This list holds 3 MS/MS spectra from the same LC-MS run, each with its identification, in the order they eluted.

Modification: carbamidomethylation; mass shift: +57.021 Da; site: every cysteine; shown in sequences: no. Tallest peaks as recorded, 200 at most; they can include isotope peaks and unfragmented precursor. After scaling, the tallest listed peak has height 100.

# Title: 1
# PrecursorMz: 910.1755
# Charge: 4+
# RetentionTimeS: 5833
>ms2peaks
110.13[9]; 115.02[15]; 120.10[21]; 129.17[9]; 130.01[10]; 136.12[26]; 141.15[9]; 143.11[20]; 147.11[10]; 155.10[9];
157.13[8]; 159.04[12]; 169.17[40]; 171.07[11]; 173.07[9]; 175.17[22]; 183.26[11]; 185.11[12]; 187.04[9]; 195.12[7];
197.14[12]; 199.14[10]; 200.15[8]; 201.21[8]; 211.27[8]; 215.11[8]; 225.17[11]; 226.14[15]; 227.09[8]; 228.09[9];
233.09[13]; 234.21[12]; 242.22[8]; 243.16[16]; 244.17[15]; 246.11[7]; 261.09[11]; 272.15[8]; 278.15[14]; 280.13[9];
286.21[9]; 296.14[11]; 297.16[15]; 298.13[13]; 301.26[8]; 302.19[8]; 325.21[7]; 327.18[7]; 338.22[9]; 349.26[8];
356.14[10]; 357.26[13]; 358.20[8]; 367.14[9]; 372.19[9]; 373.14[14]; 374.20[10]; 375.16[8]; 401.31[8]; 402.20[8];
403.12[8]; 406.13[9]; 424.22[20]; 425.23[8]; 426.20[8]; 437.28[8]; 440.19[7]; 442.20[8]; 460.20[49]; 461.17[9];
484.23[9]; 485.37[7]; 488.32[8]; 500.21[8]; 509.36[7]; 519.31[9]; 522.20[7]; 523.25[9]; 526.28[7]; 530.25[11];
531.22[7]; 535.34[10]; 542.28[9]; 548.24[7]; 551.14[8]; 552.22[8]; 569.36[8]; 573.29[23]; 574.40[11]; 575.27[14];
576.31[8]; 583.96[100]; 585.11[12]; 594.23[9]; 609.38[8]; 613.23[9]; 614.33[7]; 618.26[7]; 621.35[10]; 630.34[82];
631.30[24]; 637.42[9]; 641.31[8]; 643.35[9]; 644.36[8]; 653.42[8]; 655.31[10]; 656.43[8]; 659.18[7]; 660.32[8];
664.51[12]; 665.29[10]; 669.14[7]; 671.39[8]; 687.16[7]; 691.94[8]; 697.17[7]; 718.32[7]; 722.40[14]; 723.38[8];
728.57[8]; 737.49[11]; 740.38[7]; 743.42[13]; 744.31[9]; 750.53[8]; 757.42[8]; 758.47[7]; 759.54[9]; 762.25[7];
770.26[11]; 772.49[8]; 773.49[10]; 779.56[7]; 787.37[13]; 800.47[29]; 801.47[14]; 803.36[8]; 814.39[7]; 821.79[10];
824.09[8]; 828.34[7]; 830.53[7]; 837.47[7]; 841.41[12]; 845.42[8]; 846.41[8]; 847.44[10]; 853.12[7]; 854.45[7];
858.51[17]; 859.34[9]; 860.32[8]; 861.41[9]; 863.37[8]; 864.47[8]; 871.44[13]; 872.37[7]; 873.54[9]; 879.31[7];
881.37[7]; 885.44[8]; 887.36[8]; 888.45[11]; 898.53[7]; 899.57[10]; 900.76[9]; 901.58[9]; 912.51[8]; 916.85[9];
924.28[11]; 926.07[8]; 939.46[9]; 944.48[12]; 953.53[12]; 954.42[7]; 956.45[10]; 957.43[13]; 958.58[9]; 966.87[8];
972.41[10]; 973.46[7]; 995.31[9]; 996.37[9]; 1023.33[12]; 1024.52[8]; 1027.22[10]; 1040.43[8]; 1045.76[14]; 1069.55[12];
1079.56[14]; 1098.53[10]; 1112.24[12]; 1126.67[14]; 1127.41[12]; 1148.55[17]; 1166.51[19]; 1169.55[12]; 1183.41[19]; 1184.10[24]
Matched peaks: y1 (175.17), y4 (460.20), y5 (573.29), y6 (630.34), y7 (743.42), y8 (800.47), y9 (871.44), y11 (1069.55), y12++ (583.96), y17++ (858.51), y19++ (944.48), b4 (373.14), y2-H2O (272.15), y4-H2O (442.20), y9-NH3 (854.45), a2 (173.07), imm. H (110.13), imm. F (120.10), imm. Y (136.12), y4 isotope (461.17), y5 isotope (574.40), y6 isotope (631.30), y8 isotope (801.47), y9 isotope (872.37)
First choice: EAGDDEAMFYDEDYVTALEHGLPPTAGLGIGIDR
Reliability: good, 90%
Formula: C159H237N39O57S; Monoisotopic mass: 3636.6566 Da; Bonds covered: 12 of 33

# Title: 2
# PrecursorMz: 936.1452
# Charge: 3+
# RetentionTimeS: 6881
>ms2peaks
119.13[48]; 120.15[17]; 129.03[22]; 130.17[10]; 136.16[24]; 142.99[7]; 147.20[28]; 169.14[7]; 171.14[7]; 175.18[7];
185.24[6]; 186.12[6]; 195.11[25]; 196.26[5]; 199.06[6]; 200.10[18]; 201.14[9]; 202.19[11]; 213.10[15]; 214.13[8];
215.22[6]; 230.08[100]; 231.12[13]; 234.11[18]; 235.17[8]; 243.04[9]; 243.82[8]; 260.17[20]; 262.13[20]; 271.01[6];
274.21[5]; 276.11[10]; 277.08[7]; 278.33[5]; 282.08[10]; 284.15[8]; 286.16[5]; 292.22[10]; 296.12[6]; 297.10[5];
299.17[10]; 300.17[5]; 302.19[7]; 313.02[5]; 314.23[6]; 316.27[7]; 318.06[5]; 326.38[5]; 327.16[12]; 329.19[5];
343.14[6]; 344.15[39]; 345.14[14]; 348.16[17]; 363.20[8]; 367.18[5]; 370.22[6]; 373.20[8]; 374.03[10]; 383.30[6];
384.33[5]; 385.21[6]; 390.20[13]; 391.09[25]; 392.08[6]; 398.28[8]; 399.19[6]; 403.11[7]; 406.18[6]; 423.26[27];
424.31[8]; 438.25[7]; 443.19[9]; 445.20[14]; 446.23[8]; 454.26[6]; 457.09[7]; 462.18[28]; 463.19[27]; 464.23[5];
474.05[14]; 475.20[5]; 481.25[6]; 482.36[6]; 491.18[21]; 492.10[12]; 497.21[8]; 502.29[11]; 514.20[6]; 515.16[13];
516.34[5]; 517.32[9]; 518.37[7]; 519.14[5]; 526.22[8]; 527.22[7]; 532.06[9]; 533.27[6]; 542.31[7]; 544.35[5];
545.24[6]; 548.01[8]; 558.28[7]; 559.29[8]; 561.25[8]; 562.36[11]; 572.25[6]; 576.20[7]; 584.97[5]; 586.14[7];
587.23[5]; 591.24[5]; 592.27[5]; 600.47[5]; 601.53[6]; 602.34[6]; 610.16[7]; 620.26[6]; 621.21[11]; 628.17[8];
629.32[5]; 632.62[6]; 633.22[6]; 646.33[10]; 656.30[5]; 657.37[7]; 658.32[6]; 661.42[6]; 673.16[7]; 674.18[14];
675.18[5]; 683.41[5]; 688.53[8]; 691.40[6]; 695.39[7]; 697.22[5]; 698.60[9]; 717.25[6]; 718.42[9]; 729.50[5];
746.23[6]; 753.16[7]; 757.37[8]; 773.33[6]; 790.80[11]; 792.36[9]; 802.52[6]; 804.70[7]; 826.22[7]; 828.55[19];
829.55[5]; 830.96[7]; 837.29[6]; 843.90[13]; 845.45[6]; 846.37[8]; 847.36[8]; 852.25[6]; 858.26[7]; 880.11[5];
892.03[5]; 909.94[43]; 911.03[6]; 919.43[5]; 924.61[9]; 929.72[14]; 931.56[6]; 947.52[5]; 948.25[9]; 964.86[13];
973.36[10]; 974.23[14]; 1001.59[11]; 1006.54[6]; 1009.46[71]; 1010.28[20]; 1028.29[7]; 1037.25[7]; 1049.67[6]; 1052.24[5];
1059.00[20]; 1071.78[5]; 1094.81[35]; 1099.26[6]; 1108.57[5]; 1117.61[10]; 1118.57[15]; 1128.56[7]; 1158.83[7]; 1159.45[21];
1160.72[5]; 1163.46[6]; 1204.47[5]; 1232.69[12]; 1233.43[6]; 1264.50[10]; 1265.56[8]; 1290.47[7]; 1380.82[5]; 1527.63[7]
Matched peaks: y1 (147.20), y2 (260.17), y3 (423.26), y8 (947.52), y10 (1117.61), y15++ (909.94), y16++ (973.36), y17++ (1009.46), b2 (230.08), b3 (344.15), b4 (491.18), b5 (620.26), b2-NH3 (213.10), b3-NH3 (327.16), a2 (202.19), imm. Y (136.16), y3 isotope (424.31)
First choice: TQNFEAVAQYQFDFGLRPSIAYLK
Reliability: firm, 99%
Formula: C131H192N32O37; Monoisotopic mass: 2805.4126 Da; Bonds covered: 12 of 23

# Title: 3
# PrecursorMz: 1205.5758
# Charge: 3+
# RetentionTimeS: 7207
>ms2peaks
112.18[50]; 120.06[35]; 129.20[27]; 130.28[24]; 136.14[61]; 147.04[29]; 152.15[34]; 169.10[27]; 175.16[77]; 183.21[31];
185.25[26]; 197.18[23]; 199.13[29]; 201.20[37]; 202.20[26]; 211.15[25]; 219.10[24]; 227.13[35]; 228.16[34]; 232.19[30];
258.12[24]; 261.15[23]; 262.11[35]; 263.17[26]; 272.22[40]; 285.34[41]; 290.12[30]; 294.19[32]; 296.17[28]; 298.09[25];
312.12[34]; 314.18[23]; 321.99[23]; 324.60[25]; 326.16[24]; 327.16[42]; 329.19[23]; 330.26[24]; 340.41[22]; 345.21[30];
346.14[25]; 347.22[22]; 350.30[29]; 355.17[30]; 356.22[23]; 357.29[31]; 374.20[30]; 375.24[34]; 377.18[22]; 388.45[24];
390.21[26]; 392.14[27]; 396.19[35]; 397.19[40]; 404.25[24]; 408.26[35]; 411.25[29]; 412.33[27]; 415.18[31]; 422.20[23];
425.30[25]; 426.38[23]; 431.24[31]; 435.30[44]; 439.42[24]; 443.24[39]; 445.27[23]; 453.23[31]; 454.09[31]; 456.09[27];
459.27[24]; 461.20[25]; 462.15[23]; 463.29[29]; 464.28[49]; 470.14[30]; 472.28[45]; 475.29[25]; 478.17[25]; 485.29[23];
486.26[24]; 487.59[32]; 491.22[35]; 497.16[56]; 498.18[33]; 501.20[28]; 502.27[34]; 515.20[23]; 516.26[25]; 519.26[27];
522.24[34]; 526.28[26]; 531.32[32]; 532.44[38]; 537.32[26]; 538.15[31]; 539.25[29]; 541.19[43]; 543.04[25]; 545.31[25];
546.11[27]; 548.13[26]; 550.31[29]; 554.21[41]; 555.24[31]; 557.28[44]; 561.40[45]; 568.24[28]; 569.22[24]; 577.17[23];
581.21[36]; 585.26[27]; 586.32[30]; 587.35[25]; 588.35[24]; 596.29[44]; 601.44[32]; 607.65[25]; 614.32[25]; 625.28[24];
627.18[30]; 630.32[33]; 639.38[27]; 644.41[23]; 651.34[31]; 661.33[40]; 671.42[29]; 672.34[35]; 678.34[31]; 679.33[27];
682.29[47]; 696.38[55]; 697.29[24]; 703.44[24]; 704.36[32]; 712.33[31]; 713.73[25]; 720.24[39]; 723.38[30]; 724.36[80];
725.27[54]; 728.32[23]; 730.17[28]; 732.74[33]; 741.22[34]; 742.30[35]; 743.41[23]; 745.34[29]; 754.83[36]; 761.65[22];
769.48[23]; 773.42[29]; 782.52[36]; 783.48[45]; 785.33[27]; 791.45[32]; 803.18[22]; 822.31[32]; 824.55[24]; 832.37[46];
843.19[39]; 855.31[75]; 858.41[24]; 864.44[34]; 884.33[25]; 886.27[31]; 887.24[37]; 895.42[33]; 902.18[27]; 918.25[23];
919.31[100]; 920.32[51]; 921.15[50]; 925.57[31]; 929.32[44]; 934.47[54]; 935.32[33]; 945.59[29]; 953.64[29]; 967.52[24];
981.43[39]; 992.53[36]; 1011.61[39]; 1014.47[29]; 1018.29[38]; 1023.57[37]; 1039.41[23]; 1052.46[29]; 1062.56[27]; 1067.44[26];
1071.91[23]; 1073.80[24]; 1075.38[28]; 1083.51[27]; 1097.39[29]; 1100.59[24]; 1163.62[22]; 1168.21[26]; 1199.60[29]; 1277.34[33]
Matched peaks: y1 (175.16), y3 (435.30), y5 (745.34), y6 (832.37), y7 (919.31), b4 (463.29), b7 (724.36), b9 (934.47), y5-NH3 (728.32), imm. F (120.06), imm. Y (136.14), y7 isotope (920.32), b9 isotope (935.32)
First choice: YEGIGGFPIGTQEDVLSLISGGFDSGVSSYM(ox)LM(ox)R
Reliability: good, 90%
Formula: C159H244N38O54S2; Monoisotopic mass: 3613.6957 Da; Bonds covered: 8 of 33

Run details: Proteolysis was carried out with trypsin. The data come from Orbitrap Fusion Lumos. Fragment masses are of low resolution, good to about 0.5 m/z.